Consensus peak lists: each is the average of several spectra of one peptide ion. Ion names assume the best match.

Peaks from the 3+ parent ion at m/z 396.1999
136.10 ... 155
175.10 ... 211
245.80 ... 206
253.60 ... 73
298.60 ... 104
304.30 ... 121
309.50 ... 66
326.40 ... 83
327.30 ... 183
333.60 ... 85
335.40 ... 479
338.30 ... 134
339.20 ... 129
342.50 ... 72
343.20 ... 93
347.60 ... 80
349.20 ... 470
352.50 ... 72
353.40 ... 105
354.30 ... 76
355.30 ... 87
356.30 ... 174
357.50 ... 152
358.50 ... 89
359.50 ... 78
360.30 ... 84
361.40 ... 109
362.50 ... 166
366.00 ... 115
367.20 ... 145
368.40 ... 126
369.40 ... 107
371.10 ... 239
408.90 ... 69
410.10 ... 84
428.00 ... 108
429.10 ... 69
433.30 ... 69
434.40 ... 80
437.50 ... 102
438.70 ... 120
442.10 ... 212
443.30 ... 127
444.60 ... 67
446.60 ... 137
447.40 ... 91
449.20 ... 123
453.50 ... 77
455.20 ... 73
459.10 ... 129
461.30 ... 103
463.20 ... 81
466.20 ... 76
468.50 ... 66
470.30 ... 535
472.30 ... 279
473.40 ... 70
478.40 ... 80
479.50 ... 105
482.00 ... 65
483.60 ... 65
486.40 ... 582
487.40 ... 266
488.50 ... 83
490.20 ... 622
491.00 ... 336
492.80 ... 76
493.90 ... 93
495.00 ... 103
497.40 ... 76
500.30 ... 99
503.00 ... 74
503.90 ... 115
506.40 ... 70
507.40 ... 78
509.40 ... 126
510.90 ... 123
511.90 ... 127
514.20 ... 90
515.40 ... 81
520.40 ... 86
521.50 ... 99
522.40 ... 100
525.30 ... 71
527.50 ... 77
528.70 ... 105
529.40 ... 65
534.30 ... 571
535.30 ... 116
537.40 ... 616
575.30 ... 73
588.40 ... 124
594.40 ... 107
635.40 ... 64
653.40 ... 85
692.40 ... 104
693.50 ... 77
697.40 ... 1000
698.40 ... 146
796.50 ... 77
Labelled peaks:
175.10,y1
490.20,y4
245.80,y4^2
653.40,y5
327.30,y5^2
408.90,y6^2
371.10,b3
534.30,b4
697.40,b5
349.20,b5^2
796.50,b6
343.20,a3
136.10,immonium Y
535.30,b4 M+1
698.40,b5 M+1
Peptide: DRVYYVSER
Certainty: 0.99
Modified residues: none
Matched intensity: 28%
Source protein: 60S ribosome subunit biogenesis protein nip7 (nip7, Q1MTQ9)
Residues: 42-50

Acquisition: The sample material stems from Schizosaccharomyces pombe. Method used for fragmentation: CID. MS2 resolution: low (0.5 m/z tolerance).